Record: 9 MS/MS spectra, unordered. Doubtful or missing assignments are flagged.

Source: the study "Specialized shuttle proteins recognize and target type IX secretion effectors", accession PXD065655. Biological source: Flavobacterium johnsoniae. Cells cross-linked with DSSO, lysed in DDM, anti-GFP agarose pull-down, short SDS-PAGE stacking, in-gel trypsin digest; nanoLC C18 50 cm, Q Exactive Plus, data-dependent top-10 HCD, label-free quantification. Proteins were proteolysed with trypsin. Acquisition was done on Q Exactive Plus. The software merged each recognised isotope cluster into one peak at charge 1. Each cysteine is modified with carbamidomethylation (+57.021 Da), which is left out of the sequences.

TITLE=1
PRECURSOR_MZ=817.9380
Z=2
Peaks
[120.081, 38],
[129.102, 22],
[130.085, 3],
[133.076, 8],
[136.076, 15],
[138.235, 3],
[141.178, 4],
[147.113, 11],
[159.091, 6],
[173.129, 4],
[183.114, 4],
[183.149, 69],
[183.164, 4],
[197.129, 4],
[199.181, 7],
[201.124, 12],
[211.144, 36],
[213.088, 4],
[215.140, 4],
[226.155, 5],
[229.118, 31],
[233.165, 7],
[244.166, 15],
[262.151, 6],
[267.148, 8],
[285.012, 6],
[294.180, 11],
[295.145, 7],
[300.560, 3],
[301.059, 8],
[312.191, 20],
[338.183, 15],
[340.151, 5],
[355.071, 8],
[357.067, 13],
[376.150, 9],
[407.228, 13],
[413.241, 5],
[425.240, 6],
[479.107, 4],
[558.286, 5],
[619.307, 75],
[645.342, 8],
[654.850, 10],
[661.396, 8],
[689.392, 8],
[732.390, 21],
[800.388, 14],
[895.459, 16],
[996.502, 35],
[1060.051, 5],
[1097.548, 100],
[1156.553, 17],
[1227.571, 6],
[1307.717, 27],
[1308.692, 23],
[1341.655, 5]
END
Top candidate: LDVPITTYLPDYPK - 99%
Elemental formula: C78H119N15O23
Theoretical neutral mass: 1633.8603 Da
Stretches of unproven order: L1-D2, V3-P4, P10-D11
Fragment annotation: 129.102 -> y1-H2O, 130.085 -> y1-NH3, 136.076 -> immonium Y, 147.113 -> y1, 183.149 -> internal PI-CO, 197.129 -> internal VP, 201.124 -> a2, 211.144 -> internal PI, 213.088 -> internal PD, 215.140 -> internal IT, 226.155 -> y2-H2O, 229.118 -> b2, 244.166 -> y2, 294.180 -> internal PIT-H2O, 312.191 -> internal PIT, 376.150 -> internal PDY, 407.228 -> y3, 413.241 -> internal PITT, 425.240 -> b4, 619.307 -> y5, 645.342 -> y11-H2O++, 732.390 -> y6, 895.459 -> y7, 996.502 -> y8, 1097.548 -> y9

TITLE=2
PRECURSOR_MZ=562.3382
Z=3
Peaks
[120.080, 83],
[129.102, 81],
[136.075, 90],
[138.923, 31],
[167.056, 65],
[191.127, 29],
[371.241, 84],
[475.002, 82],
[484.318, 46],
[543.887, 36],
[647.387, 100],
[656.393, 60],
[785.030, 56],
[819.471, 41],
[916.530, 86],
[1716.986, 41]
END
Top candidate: SIKEVVIPTAYIVPR - 90%
Elemental formula: C79H133N19O21
Theoretical neutral mass: 1683.9923 Da
Stretches of unproven order: S1-V6, T9-A10, V13-R15
Fragment annotation: 136.075 -> immonium Y, 371.241 -> y3, 484.318 -> y4, 647.387 -> y5, 656.393 -> b6, 819.471 -> y7, 916.530 -> y8

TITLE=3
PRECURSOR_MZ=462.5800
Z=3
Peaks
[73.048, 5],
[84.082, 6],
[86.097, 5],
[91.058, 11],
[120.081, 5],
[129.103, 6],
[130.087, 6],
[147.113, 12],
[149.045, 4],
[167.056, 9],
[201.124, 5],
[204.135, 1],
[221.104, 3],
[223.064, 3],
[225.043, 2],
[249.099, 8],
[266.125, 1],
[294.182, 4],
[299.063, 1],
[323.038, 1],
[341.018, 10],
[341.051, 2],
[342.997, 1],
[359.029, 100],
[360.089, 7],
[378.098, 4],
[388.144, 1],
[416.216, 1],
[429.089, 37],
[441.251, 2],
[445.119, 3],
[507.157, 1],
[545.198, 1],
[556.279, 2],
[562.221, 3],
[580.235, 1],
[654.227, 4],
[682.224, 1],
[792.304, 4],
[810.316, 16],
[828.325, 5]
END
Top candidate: DILADKNISPDGK - 50% or EILADKNVSPDGK - 35%
Fragment annotation, assuming the first: 84.082 -> immonium K-NH3, 86.097 -> immonium L/I, 129.103 -> y1-H2O, 130.087 -> y1-NH3, 147.113 -> y1, 201.124 -> a2, 204.135 -> y2, 416.216 -> y4

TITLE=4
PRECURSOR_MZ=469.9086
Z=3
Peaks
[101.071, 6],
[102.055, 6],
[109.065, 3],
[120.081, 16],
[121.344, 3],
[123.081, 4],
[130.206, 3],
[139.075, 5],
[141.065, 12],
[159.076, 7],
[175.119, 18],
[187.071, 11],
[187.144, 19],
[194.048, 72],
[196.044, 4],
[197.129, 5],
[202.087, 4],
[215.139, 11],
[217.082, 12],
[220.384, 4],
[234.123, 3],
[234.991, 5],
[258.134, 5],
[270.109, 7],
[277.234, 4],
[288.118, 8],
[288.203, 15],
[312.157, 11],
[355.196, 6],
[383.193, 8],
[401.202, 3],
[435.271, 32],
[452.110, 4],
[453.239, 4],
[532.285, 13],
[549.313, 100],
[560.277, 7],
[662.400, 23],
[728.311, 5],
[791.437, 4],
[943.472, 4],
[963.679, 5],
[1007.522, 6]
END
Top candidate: ADTLTDEINFLR - 99%
Elemental formula: C61H98N16O22
Theoretical neutral mass: 1406.7042 Da
Stretches of unproven order: A1-D2, T5-D6
Fragment annotation: 102.055 -> immonium E, 120.081 -> immonium F, 159.076 -> a2, 175.119 -> y1, 187.071 -> b2, 187.144 -> internal TL-CO, 197.129 -> internal TL-H2O, 215.139 -> internal TL, 217.082 -> internal DT, 270.109 -> b3-H2O, 288.118 -> b3, 288.203 -> y2, 383.193 -> b4-H2O, 401.202 -> b4, 435.271 -> y3, 532.285 -> y4-NH3, 549.313 -> y4, 662.400 -> y5, 728.311 -> b7-H2O, 791.437 -> y6, 1007.522 -> y8

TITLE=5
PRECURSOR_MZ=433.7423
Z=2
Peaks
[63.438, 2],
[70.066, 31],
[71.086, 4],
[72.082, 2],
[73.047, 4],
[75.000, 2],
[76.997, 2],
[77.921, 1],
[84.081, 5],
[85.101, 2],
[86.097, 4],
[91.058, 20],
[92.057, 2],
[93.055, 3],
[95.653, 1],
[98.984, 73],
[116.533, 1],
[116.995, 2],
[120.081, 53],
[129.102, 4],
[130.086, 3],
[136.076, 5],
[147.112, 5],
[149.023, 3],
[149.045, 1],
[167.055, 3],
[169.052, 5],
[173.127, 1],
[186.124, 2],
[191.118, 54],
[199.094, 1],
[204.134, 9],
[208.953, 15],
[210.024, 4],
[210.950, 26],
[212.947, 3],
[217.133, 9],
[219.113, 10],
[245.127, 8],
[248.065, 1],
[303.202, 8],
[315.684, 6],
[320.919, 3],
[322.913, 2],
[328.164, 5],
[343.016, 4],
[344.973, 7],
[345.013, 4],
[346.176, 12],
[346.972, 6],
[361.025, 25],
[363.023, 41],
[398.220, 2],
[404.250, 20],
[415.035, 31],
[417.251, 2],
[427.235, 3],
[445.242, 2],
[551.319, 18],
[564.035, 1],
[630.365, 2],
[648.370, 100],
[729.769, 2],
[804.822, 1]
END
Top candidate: AFPFTVGK - 99%
Elemental formula: C43H63N9O10
Theoretical neutral mass: 865.4698 Da
Stretches of unproven order: none
Fragment annotation: 70.066 -> immonium P, 72.082 -> immonium V, 84.081 -> immonium K-NH3, 120.081 -> immonium F, 129.102 -> y1-H2O, 130.086 -> y1-NH3, 147.112 -> y1, 186.124 -> y2-H2O, 191.118 -> a2, 204.134 -> y2, 217.133 -> internal FP-CO, 219.113 -> b2, 245.127 -> internal FP, 303.202 -> y3, 315.684 -> y6-H2O++, 328.164 -> internal PFT-H2O, 346.176 -> internal PFT, 398.220 -> y7++, 404.250 -> y4, 445.242 -> internal PFTV, 551.319 -> y5, 630.365 -> y6-H2O, 648.370 -> y6

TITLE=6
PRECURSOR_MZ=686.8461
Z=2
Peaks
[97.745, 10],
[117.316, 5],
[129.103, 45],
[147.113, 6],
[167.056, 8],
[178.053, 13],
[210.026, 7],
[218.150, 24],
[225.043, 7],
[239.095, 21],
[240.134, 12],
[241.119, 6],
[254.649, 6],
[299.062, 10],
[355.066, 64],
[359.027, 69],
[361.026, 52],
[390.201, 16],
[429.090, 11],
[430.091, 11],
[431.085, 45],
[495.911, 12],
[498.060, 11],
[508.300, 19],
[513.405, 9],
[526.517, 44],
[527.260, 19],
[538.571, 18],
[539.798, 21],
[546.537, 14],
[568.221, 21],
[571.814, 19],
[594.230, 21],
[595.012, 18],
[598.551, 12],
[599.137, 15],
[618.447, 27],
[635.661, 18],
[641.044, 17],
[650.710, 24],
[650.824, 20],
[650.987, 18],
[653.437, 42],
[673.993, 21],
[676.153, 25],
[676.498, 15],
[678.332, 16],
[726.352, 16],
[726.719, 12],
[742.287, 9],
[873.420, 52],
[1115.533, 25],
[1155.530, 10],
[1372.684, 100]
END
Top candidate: KEEIFAQHGDAK - 99%
Elemental formula: C60H93N17O20
Theoretical neutral mass: 1371.6783 Da
Stretches of unproven order: K1-E2, E3-I4, A6-Q7, G9-D10
Fragment annotation: 129.103 -> y1-H2O, 147.113 -> y1, 218.150 -> y2, 240.134 -> b2-H2O, 241.119 -> b2-NH3, 390.201 -> y4, 527.260 -> y5, 678.332 -> precursor-NH3++, 726.352 -> y7, 873.420 -> y8, 1115.533 -> y10, 1155.530 -> b10, 1372.684 -> precursor

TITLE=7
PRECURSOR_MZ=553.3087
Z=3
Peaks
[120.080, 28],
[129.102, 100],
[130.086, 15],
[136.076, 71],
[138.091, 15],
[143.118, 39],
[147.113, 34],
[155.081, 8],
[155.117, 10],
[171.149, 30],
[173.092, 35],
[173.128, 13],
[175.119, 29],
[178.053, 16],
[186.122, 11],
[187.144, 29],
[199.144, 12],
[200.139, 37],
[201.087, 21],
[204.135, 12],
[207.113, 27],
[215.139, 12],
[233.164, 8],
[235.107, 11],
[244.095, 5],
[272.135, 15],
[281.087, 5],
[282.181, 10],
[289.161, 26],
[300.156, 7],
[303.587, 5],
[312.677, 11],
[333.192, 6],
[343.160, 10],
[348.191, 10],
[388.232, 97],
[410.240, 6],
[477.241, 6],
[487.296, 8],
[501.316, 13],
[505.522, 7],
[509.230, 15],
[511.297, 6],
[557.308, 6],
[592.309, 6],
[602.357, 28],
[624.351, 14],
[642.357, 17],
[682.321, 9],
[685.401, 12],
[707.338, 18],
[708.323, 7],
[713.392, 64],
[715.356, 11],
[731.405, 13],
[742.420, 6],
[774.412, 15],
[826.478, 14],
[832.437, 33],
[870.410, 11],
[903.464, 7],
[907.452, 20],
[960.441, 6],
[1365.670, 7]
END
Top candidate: TRPVTSALTENVIEK - 90%
Elemental formula: C71H124N20O25
Theoretical neutral mass: 1656.9046 Da
Stretches of unproven order: T1-S6, N11-E14
Fragment annotation: 129.102 -> y1-H2O, 130.086 -> y1-NH3, 147.113 -> y1, 312.677 -> b6-H2O++, 343.160 -> internal ENV, 348.191 -> b7-H2O++, 602.357 -> y5, 624.351 -> b6-H2O, 642.357 -> b6, 685.401 -> a7, 713.392 -> b7, 731.405 -> y6, 826.478 -> b8, 832.437 -> y7

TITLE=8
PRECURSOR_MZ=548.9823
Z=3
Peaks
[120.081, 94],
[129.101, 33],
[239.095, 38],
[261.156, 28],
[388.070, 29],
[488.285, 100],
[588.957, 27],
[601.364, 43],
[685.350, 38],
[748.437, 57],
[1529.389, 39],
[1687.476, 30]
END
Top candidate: AAKDADIVLFIGGLNK - 90%
Elemental formula: C75H125N19O22
Theoretical neutral mass: 1643.9247 Da
Stretches of unproven order: A1-I7, V8-L9, G12-L14, N15-K16
Fragment annotation: 120.081 -> immonium F, 129.101 -> y1-H2O, 261.156 -> y2, 488.285 -> y5, 601.364 -> y6, 685.350 -> b7, 748.437 -> y7

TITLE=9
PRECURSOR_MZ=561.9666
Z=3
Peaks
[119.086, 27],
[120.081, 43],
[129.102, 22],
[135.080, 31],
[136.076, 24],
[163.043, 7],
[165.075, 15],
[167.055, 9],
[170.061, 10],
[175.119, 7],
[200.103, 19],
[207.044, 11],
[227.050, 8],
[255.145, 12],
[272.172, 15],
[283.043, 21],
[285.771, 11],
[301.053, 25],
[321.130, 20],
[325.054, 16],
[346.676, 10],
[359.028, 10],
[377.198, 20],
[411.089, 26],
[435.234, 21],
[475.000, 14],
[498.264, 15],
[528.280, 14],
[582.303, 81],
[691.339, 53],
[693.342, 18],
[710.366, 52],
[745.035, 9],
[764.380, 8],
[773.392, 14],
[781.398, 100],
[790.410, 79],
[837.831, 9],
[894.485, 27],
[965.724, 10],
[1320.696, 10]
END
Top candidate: DGNKLYVIAQFYPR - 99%
Elemental formula: C79H118N20O21
Theoretical neutral mass: 1682.8780 Da
Stretches of unproven order: D1-L5
Fragment annotation: 120.081 -> immonium F, 136.076 -> immonium Y, 175.119 -> y1, 200.103 -> internal AQ, 255.145 -> y2-NH3, 272.172 -> y2, 435.234 -> y3, 528.280 -> b5, 582.303 -> y4, 691.339 -> b6, 693.342 -> y5-NH3, 710.366 -> y5, 764.380 -> y6-NH3, 773.392 -> b7-NH3, 781.398 -> y6, 790.410 -> b7, 894.485 -> y7